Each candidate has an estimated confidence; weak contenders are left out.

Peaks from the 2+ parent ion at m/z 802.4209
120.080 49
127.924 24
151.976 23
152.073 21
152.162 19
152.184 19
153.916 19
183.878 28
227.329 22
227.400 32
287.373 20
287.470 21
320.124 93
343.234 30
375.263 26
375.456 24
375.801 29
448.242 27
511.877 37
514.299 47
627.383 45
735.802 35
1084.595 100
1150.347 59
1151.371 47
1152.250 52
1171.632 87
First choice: FGDLSSADAILGNPKV [90%]
Matched intensity: 44% | Bond coverage: 6 of 15 | Precursor neutral mass: 1602.827 Da | Order not fixed by the main ion series: F1-D3, S6-I10, G12-N13, P14-V16
Peak assignments:
1084.595  y11
320.124  b3
1171.632  y12
120.080  immonium F
514.299  y5
627.383  y6
343.234  y3

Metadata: Species sampled: Homo sapiens. The workflow contained no protease digestion step.